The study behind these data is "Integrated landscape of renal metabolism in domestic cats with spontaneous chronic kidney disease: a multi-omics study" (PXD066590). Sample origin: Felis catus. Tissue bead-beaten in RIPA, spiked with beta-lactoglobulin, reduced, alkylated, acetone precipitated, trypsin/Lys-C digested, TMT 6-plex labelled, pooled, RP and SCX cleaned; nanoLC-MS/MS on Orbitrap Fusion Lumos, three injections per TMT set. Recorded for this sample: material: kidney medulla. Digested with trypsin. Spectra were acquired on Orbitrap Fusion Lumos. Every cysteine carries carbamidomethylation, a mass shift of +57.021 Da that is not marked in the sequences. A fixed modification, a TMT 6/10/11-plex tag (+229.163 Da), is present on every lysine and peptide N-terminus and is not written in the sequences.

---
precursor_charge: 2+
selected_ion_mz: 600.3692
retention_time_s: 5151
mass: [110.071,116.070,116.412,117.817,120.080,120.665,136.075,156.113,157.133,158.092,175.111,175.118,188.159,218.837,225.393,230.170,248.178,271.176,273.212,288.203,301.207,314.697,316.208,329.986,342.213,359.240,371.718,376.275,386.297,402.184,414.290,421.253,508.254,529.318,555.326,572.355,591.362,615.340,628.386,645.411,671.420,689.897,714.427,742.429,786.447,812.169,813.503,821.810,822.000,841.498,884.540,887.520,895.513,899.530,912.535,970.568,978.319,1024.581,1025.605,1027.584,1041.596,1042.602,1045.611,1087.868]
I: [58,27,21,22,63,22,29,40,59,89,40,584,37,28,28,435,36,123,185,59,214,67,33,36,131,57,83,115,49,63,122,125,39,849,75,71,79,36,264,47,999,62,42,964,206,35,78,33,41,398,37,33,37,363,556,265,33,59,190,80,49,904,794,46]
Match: ALDVNVALR
Estimated confidence: 0.99
Alternative assignments: n/a
Mods: only the fixed ones; Order not shown by the fragments: none
Identified fragments: y1-NH3 = 158.09, y1 = 175.12, tag ion = 230.17, y2-NH3 = 271.18, a1 = 273.21, y2 = 288.20, b1 = 301.21, y3-NH3 = 342.21, y3 = 359.24, a2 = 386.30, b2 = 414.29, b3 = 529.32, y5-NH3 = 555.33, y5 = 572.36, p-H2O^2 = 591.36, b4 = 628.39, y6 = 671.42, b5 = 742.43, y7 = 786.45, a6 = 813.50, b6 = 841.50, a7 = 884.54, b7-NH3 = 895.51, y8 = 899.53, b7 = 912.54